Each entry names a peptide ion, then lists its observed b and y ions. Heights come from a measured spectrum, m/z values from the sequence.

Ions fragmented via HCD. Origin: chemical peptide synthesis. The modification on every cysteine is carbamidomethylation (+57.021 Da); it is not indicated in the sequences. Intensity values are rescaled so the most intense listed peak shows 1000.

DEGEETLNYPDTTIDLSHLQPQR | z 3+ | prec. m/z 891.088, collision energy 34
175.119 439 (y1);
245.077 647 (b2);
302.098 411 (b3);
303.178 38 (y2);
389.720 44 (y6++);
400.230 1000 (y3);
431.141 156 (b4);
528.289 383 (y4);
560.183 62 (b5);
641.373 369 (y5);
654.357 45 (y11++);
661.231 57 (b6);
704.881 192 (y12++);
762.394 121 (y13++);
774.315 65 (b7);
778.432 386 (y6);
810.921 630 (y14++);
865.464 644 (y7);
892.452 285 (y15++);
949.474 52 (y16++);
978.548 511 (y8);
1072.487 79 (b19++);
1093.575 883 (y9);
1185.582 61 (y20++);
1206.659 375 (y10);
1307.707 272 (y11);
1408.754 207 (y12);
1523.781 209 (y13);
1620.834 595 (y14);
1783.897 43 (y15)

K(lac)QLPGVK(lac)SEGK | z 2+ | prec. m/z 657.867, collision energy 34
147.113 71 (y1);
204.134 61 (y2);
329.182 583 (b2);
333.177 15 (y3);
420.209 101 (y4);
437.237 63 (y8++);
442.266 265 (b3);
493.779 13 (y9++);
620.325 123 (y5);
695.409 8 (b6);
719.393 26 (y6);
776.415 87 (y7);
873.468 1000 (y8);
895.525 5 (b7);
986.552 327 (y9);
1114.610 25 (y10)

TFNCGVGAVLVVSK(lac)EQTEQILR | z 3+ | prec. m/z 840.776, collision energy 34
175.119 738 (y1);
249.123 99 (b2);
288.203 416 (y2);
363.166 57 (b3);
401.287 210 (y3);
529.346 282 (y4);
658.388 277 (y5);
736.308 77 (b7);
759.436 459 (y6);
887.495 575 (y7);
1016.537 1000 (y8);
1216.653 352 (y9);
1303.685 915 (y10);
1402.754 433 (y11);
1501.822 123 (y12)

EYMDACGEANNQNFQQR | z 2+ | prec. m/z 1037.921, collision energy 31
175.119 586 (y1);
293.113 522 (b2);
303.178 537 (y2);
424.154 52 (b3);
431.236 589 (y3);
539.181 139 (b4);
578.305 511 (y4);
610.218 195 (b5);
624.789 14 (y10++);
692.347 627 (y5);
733.315 48 (y12++);
768.834 124 (y13++);
770.248 32 (b6);
820.406 503 (y6);
827.270 52 (b7);
934.449 421 (y7);
956.312 66 (b8);
973.399 18 (y16++);
1027.350 36 (b9);
1048.492 648 (y8);
1119.529 1000 (y9);
1248.572 276 (y10);
1305.593 877 (y11);
1383.494 28 (b12);
1465.624 446 (y12);
1536.661 222 (y13);
1782.728 7 (y15)

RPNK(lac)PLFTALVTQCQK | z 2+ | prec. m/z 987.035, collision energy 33
147.113 333 (y1);
254.161 136 (b2);
275.171 204 (y2);
513.790 293 (b8++);
549.309 519 (b9++);
568.320 267 (b4);
605.851 308 (b10++);
655.385 141 (b11++);
778.457 169 (b6);
925.525 221 (b7);
1026.573 230 (b8);
1097.610 724 (b9);
1210.694 808 (b10);
1309.763 1000 (b11);
1410.810 333 (b12);
1538.869 247 (b13)

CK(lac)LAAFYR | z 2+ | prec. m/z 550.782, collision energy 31
175.119 227 (y1);
338.182 82 (y2);
361.154 7 (b2);
463.726 4 (b7++);
470.766 18 (y7++);
474.238 2 (b3);
485.251 112 (y3);
556.288 218 (y4);
616.312 2 (b5);
627.325 720 (y5);
740.409 1000 (y6);
940.525 99 (y7)

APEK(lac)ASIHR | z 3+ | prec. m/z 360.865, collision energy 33
156.593 155 (y2++);
169.097 71 (b2);
175.119 1000 (y1);
213.135 68 (y3++);
312.178 993 (y2);
392.227 115 (y6++);
425.262 337 (y3);
498.256 173 (b4);
512.294 613 (y4);
583.331 891 (y5);
783.447 414 (y6);
912.490 310 (y7)

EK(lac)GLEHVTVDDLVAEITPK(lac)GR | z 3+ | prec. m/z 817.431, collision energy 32
175.119 1000 (y1);
232.140 162 (y2);
265.158 246 (y4++);
330.166 127 (b2);
387.187 162 (b3);
500.271 26 (b4);
529.309 873 (y4);
629.314 141 (b5);
630.357 838 (y5);
635.854 192 (y11++);
648.309 182 (b11++);
743.441 933 (y6);
754.386 90 (b13++);
766.373 120 (b6);
793.425 30 (y14++);
865.441 204 (b7);
872.484 122 (y7);
943.521 673 (y8);
966.489 23 (b8);
1042.589 196 (y9);
1180.584 65 (b10);
1270.700 195 (y11);
1295.611 37 (b11);
1707.844 29 (b15)